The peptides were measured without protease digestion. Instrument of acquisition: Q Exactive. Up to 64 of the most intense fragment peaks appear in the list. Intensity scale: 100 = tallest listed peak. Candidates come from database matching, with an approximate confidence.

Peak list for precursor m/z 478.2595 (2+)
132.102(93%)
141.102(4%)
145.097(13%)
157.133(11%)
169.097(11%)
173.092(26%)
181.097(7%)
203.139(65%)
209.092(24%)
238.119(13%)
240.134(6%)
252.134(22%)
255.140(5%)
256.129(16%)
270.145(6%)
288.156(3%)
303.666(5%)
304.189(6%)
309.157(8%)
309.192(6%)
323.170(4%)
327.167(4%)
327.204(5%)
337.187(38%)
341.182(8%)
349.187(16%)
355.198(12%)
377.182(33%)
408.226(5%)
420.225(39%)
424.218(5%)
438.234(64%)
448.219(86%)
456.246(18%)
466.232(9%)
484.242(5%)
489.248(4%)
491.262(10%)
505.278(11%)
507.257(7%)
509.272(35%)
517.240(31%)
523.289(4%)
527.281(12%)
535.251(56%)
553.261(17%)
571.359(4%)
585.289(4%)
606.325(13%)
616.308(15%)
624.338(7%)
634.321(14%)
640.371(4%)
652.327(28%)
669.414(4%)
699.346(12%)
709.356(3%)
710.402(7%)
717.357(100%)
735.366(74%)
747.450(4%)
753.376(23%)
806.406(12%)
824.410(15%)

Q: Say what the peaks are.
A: y1 +L at 132.102; y2 +A at 203.139; y3 +T at 304.189; b5 at 466.232; b6 +S at 553.261; b7 +V at 652.327; b8 +T at 753.376; b9 +A at 824.410; y7-H2O at 640.371; b2-H2O at 209.092; b4-H2O at 377.182; b5-H2O at 448.219; b6-H2O at 535.251; b7-H2O at 634.321; b8-H2O at 735.366; b9-H2O at 806.406; a3 at 270.145; a5 at 438.234; a7 at 624.338; internal PA-CO at 141.102; internal TA-CO at 145.097; internal PA at 169.097; internal TA at 173.092; internal PAS-H2O at 238.119; internal APA at 240.134; internal PAS at 256.129; internal SVT at 288.156; internal APAS at 327.167; internal PAPA at 337.187; internal PASV at 355.198; internal PAPAS at 424.218; internal PASVT at 456.246; internal PAPASV at 523.289; internal PASVTA at 527.281

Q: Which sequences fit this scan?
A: EPAPASVTAL (near certain)